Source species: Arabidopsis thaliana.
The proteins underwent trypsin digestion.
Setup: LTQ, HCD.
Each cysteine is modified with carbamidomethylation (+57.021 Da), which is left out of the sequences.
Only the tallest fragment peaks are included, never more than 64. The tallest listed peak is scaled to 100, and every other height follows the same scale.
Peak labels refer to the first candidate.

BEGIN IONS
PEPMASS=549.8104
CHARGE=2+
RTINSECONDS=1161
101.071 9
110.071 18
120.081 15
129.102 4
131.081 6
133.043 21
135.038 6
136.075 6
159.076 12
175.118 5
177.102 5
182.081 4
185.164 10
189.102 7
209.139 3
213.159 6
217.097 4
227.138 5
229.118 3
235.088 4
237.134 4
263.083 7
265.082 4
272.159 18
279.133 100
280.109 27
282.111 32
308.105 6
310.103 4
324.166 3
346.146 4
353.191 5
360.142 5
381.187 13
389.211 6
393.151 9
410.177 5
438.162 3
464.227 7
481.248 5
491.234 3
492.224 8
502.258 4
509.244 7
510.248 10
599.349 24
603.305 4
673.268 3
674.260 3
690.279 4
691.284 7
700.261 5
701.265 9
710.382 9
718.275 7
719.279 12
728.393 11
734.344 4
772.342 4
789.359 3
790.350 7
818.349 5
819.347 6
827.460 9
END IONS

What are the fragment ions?
389.211 [y3]; 599.349 [y5]; 728.393 [y6]; 827.460 [y7]; 159.076 [b2]; 272.159 [b3]; 129.102 [y1-H2O]; 710.382 [y6-H2O]; 131.081 [a2]; 101.071 [immonium Q]

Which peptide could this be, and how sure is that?
SALVEPLNQK
How sure: almost certain, 99%
Other possibilities: none found

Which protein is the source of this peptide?
Probable glucan 1,3-alpha-glucosidase (PSL5, Q9FN05), residues 872 to 881; it is shared, with other genes numbering 3.

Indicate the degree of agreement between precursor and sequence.
The deviation from the calculated m/z of 549.8113 is -1.7 ppm.

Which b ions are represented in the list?
b2 and b3.